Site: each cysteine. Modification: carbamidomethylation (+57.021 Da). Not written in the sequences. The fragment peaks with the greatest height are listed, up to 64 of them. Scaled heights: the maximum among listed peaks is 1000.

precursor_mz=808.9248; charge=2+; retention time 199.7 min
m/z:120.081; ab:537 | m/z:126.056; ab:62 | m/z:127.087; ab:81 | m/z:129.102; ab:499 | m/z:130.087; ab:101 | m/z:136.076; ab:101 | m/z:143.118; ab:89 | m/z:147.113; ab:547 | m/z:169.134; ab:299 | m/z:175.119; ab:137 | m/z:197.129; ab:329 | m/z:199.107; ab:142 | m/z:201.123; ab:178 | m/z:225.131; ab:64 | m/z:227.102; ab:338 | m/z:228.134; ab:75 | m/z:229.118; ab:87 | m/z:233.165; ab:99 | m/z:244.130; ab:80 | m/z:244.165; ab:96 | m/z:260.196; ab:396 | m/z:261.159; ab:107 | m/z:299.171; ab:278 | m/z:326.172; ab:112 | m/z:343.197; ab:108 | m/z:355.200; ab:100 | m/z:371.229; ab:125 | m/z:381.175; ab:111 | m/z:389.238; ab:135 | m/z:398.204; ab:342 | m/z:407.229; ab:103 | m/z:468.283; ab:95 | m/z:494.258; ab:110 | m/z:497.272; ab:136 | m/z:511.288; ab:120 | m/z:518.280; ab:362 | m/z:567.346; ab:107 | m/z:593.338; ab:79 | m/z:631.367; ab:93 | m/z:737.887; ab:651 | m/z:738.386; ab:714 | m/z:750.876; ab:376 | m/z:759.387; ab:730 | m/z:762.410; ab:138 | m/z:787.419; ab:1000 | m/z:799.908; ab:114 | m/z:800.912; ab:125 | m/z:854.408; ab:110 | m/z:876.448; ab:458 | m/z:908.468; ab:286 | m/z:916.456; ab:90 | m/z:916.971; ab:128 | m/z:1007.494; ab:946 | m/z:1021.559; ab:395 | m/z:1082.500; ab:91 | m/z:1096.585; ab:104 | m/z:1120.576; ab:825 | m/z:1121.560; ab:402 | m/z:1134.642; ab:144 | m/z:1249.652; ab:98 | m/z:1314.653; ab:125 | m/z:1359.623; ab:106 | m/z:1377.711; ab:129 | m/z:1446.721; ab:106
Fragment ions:
129.102 y1-H2O
130.087 y1-NH3
147.113 y1
260.196 y2
355.200 int. PEK
371.229 y3-H2O
389.238 y3
468.283 int. PEKI
497.272 b4
518.280 y4
631.367 y5
737.887 y12++
738.386 y12++ isotope
762.410 y6
799.908 precursor-H2O++
876.448 y7
1007.494 y8
1120.576 y9
1377.711 y11
Peptide call: [Carbamyl]-VPEKIMNMIEEIK, probability 99%
PTMs: carbamylation on the N-terminus | Chemical formula: C70H121N17O22S2 | Calculated mass: 1615.8314 Da | Explained intensity: 43% | Protein match: BAR/IMD domain-containing adapter protein 2-like 1 (BAIAP2L1, Q9UHR4) | Location: 235-247 | Observed mass: 1615.835 Da

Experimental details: Source organism: Homo sapiens. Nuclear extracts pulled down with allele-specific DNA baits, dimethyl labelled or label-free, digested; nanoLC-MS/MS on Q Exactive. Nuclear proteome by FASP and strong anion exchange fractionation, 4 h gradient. Conditions of this sample: strain: LoVo. Enzymatic digestion was performed using trypsin. The spectra were recorded with HCD fragmentation.